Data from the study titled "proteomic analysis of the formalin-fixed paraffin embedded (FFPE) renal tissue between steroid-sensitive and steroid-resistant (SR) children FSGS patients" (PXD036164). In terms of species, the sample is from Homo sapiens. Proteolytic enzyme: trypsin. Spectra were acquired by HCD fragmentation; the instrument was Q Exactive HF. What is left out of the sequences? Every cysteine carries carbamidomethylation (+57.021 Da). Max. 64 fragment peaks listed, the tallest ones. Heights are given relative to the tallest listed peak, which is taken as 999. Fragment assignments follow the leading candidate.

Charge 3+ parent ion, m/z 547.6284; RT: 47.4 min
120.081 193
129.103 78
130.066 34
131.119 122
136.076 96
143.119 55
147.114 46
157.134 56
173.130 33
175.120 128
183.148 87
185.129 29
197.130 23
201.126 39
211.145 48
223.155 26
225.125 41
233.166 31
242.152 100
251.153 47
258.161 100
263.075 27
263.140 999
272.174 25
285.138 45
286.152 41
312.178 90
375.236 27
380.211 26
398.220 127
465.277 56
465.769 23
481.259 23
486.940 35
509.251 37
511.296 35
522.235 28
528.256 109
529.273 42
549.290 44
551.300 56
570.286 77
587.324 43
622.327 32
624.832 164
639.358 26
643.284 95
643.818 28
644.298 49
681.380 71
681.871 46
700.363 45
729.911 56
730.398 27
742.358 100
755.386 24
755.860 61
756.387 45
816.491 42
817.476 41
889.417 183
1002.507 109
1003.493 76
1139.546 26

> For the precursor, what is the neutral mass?
With 1.00728 as the proton mass, (m/z − 1.00728) × 3 = 1639.863 Da.

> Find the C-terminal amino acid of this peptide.
Arginine, written R.

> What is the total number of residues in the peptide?
13 amino acid residues.

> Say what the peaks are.
175.120	y1 +R
312.178	y2 +H
528.256	y4 +SE
643.284	y5 +D
742.358	y6 +V
889.417	y7 +F
1002.507	y8 +L
1139.546	y9 +H
570.286	y9++
643.818	y10++ +F
700.363	y11++ +L
242.152	b2 +LQ
639.358	b5 +LFH
755.386	y12-H2O++
225.125	b2-NH3
622.327	b5-NH3
398.220	internal LFH
120.081	F immonium

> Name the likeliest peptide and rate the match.
LQLFHLFVDSEHR 0.99

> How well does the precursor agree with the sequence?
Against the calculated m/z of 547.6230, the error is +9.9 ppm.

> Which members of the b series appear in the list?
b2 and b5.

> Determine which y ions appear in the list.
y1, y2, y4, y5, y6, y7, y8, y9, y10 and y11.

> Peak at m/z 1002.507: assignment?
m/z 1002.507 = y8; the last 8 residues (LFVDSEHR), charge 1+.